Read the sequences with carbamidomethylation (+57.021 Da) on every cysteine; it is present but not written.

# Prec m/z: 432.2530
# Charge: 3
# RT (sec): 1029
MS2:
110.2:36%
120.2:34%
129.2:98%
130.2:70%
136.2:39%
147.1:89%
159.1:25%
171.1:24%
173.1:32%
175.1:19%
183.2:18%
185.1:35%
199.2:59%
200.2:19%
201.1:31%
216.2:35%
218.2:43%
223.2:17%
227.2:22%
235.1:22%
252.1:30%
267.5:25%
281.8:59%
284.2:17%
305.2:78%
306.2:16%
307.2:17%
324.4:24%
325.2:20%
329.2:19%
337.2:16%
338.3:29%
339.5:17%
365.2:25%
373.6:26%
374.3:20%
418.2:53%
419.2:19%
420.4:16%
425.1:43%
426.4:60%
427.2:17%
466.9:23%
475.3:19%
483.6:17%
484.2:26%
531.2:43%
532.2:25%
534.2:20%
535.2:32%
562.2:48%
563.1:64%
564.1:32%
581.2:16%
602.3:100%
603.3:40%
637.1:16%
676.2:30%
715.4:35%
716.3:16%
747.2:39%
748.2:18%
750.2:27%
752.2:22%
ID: QSINHIALLSAK
Chance of being right: 99%
Mass error: -2.6 ppm | Backbone bonds with an ion: 9 of 11 | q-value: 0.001 | Taxon: Drosophila melanogaster | Measured neutral mass: 1293.737 Da | Residues the ladder does not order: Q1-S2, N4-H5
Fragment assignments: 110.2 = H immonium; 147.1 = y1+; 216.2 = b2+; 218.2 = y2+; 305.2 = y3+; 329.2 = b3+; 338.3 = b6-H2O++; 418.2 = y4+; 419.2 = y4+ M+1; 426.4 = parent-H2O+++; 484.2 = y9++; 531.2 = y5+; 602.3 = y6+; 603.3 = y6+ M+1; 715.4 = y7+; 716.3 = y7+ M+1

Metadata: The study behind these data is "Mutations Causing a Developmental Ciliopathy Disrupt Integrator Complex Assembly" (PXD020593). Species listed for the study: Drosophila melanogaster and Homo sapiens. Experimental condition: strain: S2. The proteins had been digested by trypsin. Instrument of acquisition: Orbitrap Fusion. Fragment masses are of low resolution, good to about 0.5 m/z.